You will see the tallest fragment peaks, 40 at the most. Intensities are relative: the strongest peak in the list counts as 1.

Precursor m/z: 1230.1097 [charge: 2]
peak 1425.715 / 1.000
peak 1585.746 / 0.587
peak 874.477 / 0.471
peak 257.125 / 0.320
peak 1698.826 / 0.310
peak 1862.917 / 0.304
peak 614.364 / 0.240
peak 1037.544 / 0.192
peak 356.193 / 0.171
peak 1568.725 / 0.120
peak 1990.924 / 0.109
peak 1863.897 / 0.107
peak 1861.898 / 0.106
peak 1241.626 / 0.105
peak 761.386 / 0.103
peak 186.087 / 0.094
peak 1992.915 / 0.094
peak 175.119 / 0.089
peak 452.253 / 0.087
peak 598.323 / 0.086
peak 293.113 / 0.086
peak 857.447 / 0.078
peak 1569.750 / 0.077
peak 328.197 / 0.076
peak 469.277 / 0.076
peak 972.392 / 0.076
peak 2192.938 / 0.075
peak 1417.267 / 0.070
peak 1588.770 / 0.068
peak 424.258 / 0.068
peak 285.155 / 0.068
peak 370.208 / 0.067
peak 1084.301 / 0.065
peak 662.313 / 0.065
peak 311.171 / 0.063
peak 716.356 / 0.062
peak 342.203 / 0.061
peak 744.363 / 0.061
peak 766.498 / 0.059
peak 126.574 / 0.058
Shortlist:
1) AGQVLEYLC[+57.0215]PSGFYPYPTQIR, confident
PTMs: carbamidomethylation on C9
Theoretical neutral mass: 2458.1991 Da
Mass error: +2.3 ppm
Share of listed intensity explained: 77%
Bond coverage: 12 of 20
Marked peaks: 175.119 (y1), 186.087 (internal GQ), 257.125 (b3), 285.155 (internal GQV), 293.113 (internal EY), 328.197 (a4), 342.203 (internal VLE), 356.193 (b4), 452.253 (b5-NH3), 469.277 (b5), 598.323 (b6), 614.364 (y5), 744.363 (b7-NH3), 761.386 (b7), 857.447 (b8-NH3), 874.477 (b8), 1037.544 (y8), 1241.626 (y10), 1425.715 (y12), 1568.725 (b14-NH3), 1585.746 (b14), 1698.826 (y14), 1861.898 (y15), 1990.924 (y16)

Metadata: The sample was digested using trypsin. Data were collected on Q Exactive.